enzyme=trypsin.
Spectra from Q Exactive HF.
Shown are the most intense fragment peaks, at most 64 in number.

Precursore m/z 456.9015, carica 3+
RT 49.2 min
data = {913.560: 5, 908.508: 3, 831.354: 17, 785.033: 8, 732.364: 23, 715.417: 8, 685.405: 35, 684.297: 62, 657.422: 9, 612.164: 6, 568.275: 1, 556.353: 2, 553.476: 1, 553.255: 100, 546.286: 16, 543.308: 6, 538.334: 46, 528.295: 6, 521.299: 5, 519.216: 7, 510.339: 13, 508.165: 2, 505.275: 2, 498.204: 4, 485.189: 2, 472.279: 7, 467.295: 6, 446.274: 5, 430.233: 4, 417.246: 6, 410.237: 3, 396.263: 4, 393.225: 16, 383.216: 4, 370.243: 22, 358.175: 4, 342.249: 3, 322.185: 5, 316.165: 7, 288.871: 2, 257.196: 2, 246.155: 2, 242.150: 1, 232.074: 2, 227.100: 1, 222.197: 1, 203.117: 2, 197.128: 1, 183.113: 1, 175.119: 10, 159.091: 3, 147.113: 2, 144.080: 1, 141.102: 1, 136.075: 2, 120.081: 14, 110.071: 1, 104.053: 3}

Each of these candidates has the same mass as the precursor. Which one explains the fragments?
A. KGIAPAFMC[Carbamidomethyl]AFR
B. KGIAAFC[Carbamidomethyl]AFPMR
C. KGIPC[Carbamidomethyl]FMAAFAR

(A)
Tally of matched b and y ions: 10 for A, 2 for B and 4 for C.

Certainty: 99%
Peak assignments: 175.119 = y1 +R; 322.185 = y2 +F; 393.225 = y3 +A; 553.255 = y4 +C[Carbamidomethyl]; 684.297 = y5 +M; 831.354 = y6 +F; 370.243 = b4; 467.295 = b5 +P; 538.334 = b6 +A; 685.405 = b7 +F; 141.102 = b3-H2O 2+; 521.299 = b6-NH3; 342.249 = a4; 510.339 = a6; 232.074 = internal C[Carbamidomethyl]A; 242.150 = internal GIA; 316.165 = internal PAF; 104.053 = imm M; 120.081 = imm F